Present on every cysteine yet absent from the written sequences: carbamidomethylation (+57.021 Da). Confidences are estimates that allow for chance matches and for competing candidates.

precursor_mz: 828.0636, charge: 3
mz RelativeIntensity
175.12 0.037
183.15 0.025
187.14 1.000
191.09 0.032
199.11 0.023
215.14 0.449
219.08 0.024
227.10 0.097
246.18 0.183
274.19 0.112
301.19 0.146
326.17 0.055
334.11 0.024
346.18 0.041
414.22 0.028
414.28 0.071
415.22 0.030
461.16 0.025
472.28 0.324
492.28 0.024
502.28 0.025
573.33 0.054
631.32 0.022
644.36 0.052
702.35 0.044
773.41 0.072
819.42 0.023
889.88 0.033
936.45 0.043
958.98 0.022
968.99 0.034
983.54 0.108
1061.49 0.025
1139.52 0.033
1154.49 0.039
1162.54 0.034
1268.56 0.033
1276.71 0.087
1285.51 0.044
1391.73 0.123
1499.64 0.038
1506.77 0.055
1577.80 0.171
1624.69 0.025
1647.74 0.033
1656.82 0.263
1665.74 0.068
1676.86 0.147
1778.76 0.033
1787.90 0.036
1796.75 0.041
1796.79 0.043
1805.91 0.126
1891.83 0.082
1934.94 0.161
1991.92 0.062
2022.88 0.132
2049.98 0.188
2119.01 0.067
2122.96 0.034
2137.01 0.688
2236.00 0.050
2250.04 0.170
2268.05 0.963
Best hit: TLMSDEEVADDRHPIEATPEVK (high, 99%)
Modified residues: none; Formula: C104H168N28O40S; Monoisotopic mass: 2481.1693 Da; Precursor mass error: -0.1 ppm; Share of listed intensity explained: 76%; Backbone bonds with an ion: 16 of 21; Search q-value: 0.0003; Organism: Streptomyces rimosus; Observed mass: 2481.169 Da
Annotated peaks: 246.18 = y2; 472.28 = y4; 573.33 = y5; 644.36 = y6; 773.41 = y7; 983.54 = y9; 492.28 = y9^2; 1276.71 = y11; 1391.73 = y12; 1506.77 = y13; 1577.80 = y14; 1676.86 = y15; 1805.91 = y16; 1934.94 = y17; 2049.98 = y18; 2137.01 = y19; 2268.05 = y20; 215.14 = b2; 346.18 = b3; 1499.64 = b13; 1787.90 = y16-18; 958.98 = y17-18^2; 2119.01 = y19-18; 2250.04 = y20-18; 187.14 = a2; 199.11 = internal-TP; 219.08 = internal-MS; 227.10 = internal-PE; 326.17 = internal-PEV; 334.11 = internal-MSD; 415.22 = internal-IEAT

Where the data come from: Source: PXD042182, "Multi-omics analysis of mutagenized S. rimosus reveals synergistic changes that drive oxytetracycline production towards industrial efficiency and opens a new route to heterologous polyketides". Sample origin: Streptomyces rimosus subsp. rimosus. Recorded for this sample: material: cells. The protein sample was treated with trypsin for digestion. Source instrument: Q Exactive HF. These are deconvoluted peaks, so an ion of higher charge, the precursor included, can appear at its 1+ m/z.